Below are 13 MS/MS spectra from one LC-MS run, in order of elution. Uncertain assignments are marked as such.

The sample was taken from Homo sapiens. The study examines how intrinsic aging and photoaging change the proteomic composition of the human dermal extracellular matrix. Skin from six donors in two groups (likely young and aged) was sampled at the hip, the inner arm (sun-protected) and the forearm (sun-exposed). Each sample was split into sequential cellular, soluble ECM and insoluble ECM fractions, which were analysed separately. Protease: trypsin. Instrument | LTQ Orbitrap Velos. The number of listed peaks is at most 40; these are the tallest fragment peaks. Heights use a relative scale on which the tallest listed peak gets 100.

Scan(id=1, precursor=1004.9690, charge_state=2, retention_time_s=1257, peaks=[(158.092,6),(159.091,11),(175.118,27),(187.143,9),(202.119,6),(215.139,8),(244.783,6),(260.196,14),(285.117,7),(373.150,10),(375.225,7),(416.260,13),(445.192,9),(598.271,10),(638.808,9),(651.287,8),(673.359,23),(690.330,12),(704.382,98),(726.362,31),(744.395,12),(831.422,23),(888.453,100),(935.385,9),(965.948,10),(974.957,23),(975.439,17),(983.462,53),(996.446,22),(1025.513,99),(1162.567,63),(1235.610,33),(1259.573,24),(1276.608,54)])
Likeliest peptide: WSGSASRN[+0.9840]HHGSAQEQLR
Est. probability: 90%
Next best: none
Peak labels: y1-NH3+ (158.092) | imm(W) (159.091) | y1+ (175.118) | y3+ (416.260) | y5+ (673.359) | y6+ (744.395) | y7+ (831.422) | y8+ (888.453) | p-NH3++ (996.446) | y9+ (1025.513) | y10+ (1162.567) | y11-H2O+ (1259.573)

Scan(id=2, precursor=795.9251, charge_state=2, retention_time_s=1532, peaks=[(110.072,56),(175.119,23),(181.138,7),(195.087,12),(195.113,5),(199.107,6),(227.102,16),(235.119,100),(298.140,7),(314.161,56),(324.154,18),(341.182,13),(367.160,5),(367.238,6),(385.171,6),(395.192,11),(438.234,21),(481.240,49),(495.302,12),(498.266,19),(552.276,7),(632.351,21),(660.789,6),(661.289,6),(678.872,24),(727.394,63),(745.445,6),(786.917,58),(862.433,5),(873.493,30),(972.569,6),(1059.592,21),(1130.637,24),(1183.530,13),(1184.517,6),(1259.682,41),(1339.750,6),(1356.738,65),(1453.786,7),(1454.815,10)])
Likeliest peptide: HPPEASVQIHQVSR[+6.0201]
Est. probability: 99%
Next best: none
Peak labels: imm(H) (110.072) | y1+ (181.138) | internal PP (195.113) | internal PE-CO (199.107) | internal PE (227.102) | b2+ (235.119) | internal PEA (298.140) | b3-H2O+ (314.161) | internal PPE (324.154) | y3+ (367.238) | internal PEAS (385.171) | internal PPEA (395.192) | y4+ (495.302) | y5+ (632.351) | y12++ (678.872) | y13++ (727.394) | y6+ (745.445) | p-H2O++ (786.917) | y7+ (873.493) | y8+ (972.569) | y9+ (1059.592) | y10+ (1130.637) | y11+ (1259.682) | y12+ (1356.738) | y13+ (1453.786)

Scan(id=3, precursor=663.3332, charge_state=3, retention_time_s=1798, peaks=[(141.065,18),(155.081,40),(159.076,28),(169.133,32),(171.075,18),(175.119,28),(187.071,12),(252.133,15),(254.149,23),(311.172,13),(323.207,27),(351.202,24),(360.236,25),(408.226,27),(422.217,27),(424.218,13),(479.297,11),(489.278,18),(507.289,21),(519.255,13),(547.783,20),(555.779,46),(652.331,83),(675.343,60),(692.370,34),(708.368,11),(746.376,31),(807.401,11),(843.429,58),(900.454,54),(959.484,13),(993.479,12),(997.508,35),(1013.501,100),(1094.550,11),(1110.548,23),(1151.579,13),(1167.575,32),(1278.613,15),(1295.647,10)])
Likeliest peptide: GEPGPVGVQGPP[+15.9949]GPAGEEGKR
Est. probability: 70%
Next best: none
Peak labels: internal PG (155.081) | a2+ (159.076) | internal P[+15.9949]G (171.075) | y1+ (175.119) | b2+ (187.071) | internal PGP (252.133) | internal GPV (254.149) | internal GPVG (311.172) | internal PGPV (351.202) | y3+ (360.236) | internal PGPVG (408.226) | y8++ (422.217) | y4+ (489.278) | internal PGPVGV (507.289) | b6-H2O+ (519.255) | y11++ (555.779) | y6+ (675.343) | y7+ (746.376) | y8+ (843.429) | y9+ (900.454) | y10+ (1013.501) | y11+ (1110.548) | y12+ (1167.575) | y13-NH3+ (1278.613) | y13+ (1295.647)

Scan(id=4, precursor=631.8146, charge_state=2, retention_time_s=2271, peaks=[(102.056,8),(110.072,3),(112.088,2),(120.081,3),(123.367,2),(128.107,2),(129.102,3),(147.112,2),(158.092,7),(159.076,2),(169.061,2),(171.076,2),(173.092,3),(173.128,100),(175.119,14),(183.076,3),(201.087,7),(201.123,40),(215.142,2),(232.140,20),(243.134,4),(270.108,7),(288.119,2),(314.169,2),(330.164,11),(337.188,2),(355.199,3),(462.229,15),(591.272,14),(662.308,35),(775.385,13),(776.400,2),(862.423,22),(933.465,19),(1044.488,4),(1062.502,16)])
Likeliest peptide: SLEASLAETEGR
Est. probability: 99%
Next best: none
Peak labels: imm(E) (102.056) | imm(R-NH3) (112.088) | y1-NH3+ (158.092) | internal AS (159.076) | internal EA-CO (173.092) | a2+ (173.128) | y1+ (175.119) | internal EA-H2O (183.076) | internal EA (201.087) | b2+ (201.123) | y2+ (232.140) | internal LE (243.134) | internal EAS-H2O (270.108) | internal EAS (288.119) | internal LEA (314.169) | b3+ (330.164) | y4+ (462.229) | y5+ (591.272) | y6+ (662.308) | y7+ (775.385) | y8+ (862.423) | y9+ (933.465) | y10-H2O+ (1044.488) | y10+ (1062.502)

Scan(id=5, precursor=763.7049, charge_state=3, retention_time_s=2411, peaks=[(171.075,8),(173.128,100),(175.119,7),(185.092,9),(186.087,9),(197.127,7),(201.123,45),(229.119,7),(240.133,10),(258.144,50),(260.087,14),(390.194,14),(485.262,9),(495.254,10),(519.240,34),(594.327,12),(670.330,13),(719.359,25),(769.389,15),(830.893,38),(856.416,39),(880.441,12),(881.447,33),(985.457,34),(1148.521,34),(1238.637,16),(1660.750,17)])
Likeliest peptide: TVGAGVGSPSSQLYEHTVEGGEK
Est. probability: 90%
Next best: none
Peak labels: a2+ (173.128) | internal SP (185.092) | internal GAG (186.087) | b2+ (201.123) | internal VE (229.119) | b3-H2O+ (240.133) | b3+ (258.144) | y4+ (390.194) | y5+ (519.240) | y7+ (719.359) | y15++ (830.893) | y8+ (856.416) | y9+ (985.457) | y10+ (1148.521)

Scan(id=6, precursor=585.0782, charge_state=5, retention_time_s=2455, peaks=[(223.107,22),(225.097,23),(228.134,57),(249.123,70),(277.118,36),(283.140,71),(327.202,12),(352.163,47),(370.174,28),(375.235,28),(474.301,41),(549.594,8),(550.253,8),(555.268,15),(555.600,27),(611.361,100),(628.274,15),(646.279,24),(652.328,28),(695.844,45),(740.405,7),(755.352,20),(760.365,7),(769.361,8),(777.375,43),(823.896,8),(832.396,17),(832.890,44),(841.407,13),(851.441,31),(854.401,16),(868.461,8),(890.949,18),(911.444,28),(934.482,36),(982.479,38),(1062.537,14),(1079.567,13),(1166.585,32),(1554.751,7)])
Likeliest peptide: FEPGQSYAGVVQYSH[+57.0215]SQMQEHVSLR
Est. probability: 30%
Next best: none
Peak labels: internal VQ (228.134) | a2+ (249.123) | b2+ (277.118) | internal PGQ (283.140) | internal VVQ (327.202) | internal PGQS (370.174) | y3+ (375.235) | y4+ (474.301) | y5+ (611.361) | b6-H2O+ (628.274) | b6+ (646.279) | y6+ (740.405) | y7-NH3+ (851.441) | b15++ (854.401) | y7+ (868.461) | y8-NH3+ (982.479)

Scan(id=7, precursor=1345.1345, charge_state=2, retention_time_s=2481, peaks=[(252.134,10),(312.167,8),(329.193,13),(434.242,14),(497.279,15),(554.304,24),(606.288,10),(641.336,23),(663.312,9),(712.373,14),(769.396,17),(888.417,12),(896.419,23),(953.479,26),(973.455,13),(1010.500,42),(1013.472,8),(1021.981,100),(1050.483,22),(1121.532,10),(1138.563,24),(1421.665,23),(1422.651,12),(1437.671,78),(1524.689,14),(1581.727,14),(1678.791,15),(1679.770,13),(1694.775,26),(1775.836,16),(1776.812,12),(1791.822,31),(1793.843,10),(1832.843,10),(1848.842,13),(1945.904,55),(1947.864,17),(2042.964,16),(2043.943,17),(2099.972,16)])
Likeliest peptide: GFSGLQGPP[+15.9949]GPPGSP[+15.9949]GEQGPSGASGPAGPR
Est. probability: 40%
Next best: GFSGLQGPPGPP[+15.9949]GSP[+15.9949]GEQGPSGASGPAGPR - 30%
Localization is not certain.
Peak labels under the best match: internal GPP (252.134) | y3-NH3+ (312.167) | y3+ (329.193) | y5+ (497.279) | y6+ (554.304) | y7+ (641.336) | y8+ (712.373) | y9+ (769.396) | y20++ (888.417) | b10-H2O+ (896.419) | y11+ (953.479) | y22++ (973.455) | y12+ (1010.500) | y23-NH3++ (1013.472) | y23++ (1021.981) | y24++ (1050.483) | y13-NH3+ (1121.532) | y13+ (1138.563) | b16+ (1422.651) | y16+ (1437.671) | y17+ (1524.689) | y18+ (1581.727) | y19+ (1678.791) | b18+ (1679.770) | y20+ (1775.836) | y21+ (1832.843) | y22+ (1945.904) | y23+ (2042.964) | y24+ (2099.972)

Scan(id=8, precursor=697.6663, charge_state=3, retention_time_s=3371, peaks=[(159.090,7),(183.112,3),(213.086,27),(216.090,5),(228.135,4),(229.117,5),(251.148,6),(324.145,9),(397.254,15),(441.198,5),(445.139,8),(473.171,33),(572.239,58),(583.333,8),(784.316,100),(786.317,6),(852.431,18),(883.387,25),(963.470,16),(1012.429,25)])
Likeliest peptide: M[+15.9949]D[-18.0106]IDVPDVEVQGPDWHLK
Est. probability: 20%
Next best: M[+15.9949]DID[-18.0106]VPDVEVQGPDWHLK - 20%
Localization is not certain.
Peak labels under the best match: imm(W) (159.090) | internal PD (213.086) | internal VQ (228.135) | internal ID (229.117) | internal HL (251.148) | internal WH (324.145) | y3+ (397.254) | internal PDVE (441.198) | b4+ (473.171) | b5+ (572.239) | y4+ (583.333) | b7+ (784.316) | y7+ (852.431) | b8+ (883.387) | y8-NH3+ (963.470) | b9+ (1012.429)

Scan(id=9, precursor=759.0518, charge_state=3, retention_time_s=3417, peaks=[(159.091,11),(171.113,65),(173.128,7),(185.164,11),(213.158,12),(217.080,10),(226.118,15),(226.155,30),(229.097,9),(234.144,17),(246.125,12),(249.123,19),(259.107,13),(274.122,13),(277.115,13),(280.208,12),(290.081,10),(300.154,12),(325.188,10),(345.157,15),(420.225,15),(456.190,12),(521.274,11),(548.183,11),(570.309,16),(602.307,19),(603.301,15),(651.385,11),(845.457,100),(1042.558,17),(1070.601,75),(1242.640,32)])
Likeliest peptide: AVEFEC[+57.0215]LALGDPKPQVTWSK
Est. probability: 90%
Next best: none
Peak labels: imm(W) (159.091) | b2+ (171.113) | internal PQ (226.118) | internal PK (226.155) | y2+ (234.144) | internal C[+57.0215]L-CO (246.125) | internal C[+57.0215]L (274.122) | internal EC[+57.0215] (290.081) | b3+ (300.154) | internal PQV (325.188) | internal C[+57.0215]LA (345.157) | y3+ (420.225) | y4+ (521.274) | internal PKPQVT (651.385) | y7+ (845.457) | y9+ (1070.601) | y11+ (1242.640)

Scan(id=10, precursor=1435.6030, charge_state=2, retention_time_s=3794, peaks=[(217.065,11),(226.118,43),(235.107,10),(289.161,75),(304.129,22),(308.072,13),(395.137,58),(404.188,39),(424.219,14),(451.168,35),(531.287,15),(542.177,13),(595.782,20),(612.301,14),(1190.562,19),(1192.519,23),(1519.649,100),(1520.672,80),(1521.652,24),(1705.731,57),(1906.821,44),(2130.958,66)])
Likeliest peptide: YAC[+57.0215]M[+15.9949]PTPQSLGEPTEC[+57.0215]WWEEINR
Est. probability: 80%
Next best: YAC[+57.0215]MP[+15.9949]TPQSLGEPTEC[+57.0215]WWEEINR - 5%
Localization is not certain.
Peak labels under the best match: internal PQ (226.118) | b2+ (235.107) | y2+ (289.161) | internal C[+57.0215]M[+15.9949] (308.072) | b3+ (395.137) | internal PTPQ (424.219) | y4+ (531.287) | b4+ (542.177) | internal PQSLGE (612.301) | y8+ (1192.519) | y11+ (1519.649) | y13+ (1705.731) | y17+ (2130.958)

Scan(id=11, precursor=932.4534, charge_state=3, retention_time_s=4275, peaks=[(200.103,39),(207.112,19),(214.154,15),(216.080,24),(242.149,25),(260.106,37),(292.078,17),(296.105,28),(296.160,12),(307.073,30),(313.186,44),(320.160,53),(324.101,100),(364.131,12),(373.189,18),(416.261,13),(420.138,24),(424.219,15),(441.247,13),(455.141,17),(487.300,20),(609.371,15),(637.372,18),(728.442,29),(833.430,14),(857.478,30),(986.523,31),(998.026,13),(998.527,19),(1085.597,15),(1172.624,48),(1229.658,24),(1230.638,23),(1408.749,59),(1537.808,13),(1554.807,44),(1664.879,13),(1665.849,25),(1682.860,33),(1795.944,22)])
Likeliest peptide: not identified

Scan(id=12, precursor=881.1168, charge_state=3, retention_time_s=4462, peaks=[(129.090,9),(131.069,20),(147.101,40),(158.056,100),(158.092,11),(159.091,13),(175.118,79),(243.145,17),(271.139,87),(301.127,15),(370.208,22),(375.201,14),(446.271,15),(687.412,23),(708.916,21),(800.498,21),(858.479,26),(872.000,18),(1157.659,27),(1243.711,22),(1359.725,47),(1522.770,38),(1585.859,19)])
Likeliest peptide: [+43.0058]-NLVWNAGALHYSDEVEIIQGLTR
Est. probability: 40%
Next best: none
Peak labels: b1+ (158.056) | y1-NH3+ (158.092) | imm(W) (159.091) | y1+ (175.118) | a2+ (243.145) | b2+ (271.139) | internal WN (301.127) | b3+ (370.208) | y4+ (446.271) | y6+ (687.412) | y7+ (800.498) | y10+ (1157.659) | y13+ (1522.770)

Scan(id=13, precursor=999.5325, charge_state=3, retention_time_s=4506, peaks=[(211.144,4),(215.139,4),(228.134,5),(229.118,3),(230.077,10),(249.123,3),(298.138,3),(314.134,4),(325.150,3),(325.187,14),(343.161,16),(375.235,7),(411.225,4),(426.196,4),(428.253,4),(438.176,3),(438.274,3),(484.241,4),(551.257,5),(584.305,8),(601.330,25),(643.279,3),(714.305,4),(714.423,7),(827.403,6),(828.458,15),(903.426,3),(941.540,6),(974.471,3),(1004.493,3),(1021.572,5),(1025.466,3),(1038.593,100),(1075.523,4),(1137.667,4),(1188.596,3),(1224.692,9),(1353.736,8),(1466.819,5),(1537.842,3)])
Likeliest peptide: LNN[+0.9840]LTFLYLDHNALESVPLNLPESLR
Est. probability: 65%
Next best: LN[+0.9840]NLTFLYLDHNALESVPLNLPESLR - 20%; LNNLTFLYLDHNALESVPLNLPESLR isolated at M+1 - 10%
Peak labels under the best match: internal PL (211.144) | internal LT (215.139) | b2+ (228.134) | internal N[+0.9840]L (229.118) | internal NN[+0.9840] (230.077) | internal TF (249.123) | internal PES (314.134) | b3-H2O+ (325.150) | internal PLN (325.187) | b3+ (343.161) | y3+ (375.235) | internal DHNA (438.176) | internal PLNL (438.274) | y5-NH3+ (584.305) | y5+ (601.330) | y7+ (828.458) | y8+ (941.540) | y9-NH3+ (1021.572) | y9+ (1038.593) | y10+ (1137.667) | y11+ (1224.692) | y12+ (1353.736) | y13+ (1466.819)